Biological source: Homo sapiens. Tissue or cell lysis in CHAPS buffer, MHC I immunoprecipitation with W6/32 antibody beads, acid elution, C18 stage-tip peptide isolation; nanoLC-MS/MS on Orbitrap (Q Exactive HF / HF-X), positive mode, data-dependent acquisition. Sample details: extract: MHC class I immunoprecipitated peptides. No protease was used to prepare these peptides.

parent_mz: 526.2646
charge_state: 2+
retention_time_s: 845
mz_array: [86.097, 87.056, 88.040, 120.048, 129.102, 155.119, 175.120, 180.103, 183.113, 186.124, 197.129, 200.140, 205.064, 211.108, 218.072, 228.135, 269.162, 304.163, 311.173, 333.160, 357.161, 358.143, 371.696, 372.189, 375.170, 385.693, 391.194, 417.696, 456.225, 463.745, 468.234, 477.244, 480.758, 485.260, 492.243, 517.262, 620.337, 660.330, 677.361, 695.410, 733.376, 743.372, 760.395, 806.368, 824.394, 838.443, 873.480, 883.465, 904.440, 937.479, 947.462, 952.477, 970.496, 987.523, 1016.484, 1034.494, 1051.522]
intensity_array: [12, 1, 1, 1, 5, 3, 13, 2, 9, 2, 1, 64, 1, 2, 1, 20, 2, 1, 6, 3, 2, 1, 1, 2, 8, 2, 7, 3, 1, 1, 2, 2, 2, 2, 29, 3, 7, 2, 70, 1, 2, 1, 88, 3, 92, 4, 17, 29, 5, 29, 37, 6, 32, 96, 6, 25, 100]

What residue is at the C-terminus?
The residue is arginine (R).

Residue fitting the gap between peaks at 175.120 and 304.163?
The distance between the peaks is 129.043, which fits the residue mass of glutamate (E), 129.043.

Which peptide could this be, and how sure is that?
- NLM[Oxidation]GKTSER	99%

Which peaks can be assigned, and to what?
175.120 is y1 | 304.163 is y2 | 391.194 is y3 | 492.243 is y4 | 620.337 is y5 | 677.361 is y6 | 824.394 is y7 | 937.479 is y8 | 228.135 is b2 | 375.170 is b3 | 660.330 is y6-NH3 | 760.395 is y7-CH4SO | 873.480 is y8-CH4SO | 211.108 is b2-NH3 | 311.173 is b3-CH4SO | 357.161 is b3-H2O | 358.143 is b3-NH3 | 87.056 is a1 | 200.140 is a2 | 517.262 is precursor-H2O²⁺ | 1051.522 is precursor | 186.124 is int(GK) | 205.064 is int(M[Oxidation]G) | 333.160 is int(M[Oxidation]GK) | 86.097 is L/I immonium

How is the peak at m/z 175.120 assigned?
Identity of m/z 175.120: y1 - the last residue (R), charge 1+.

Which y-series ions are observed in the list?
y1, y2, y3, y4, y5, y6, y7 and y8.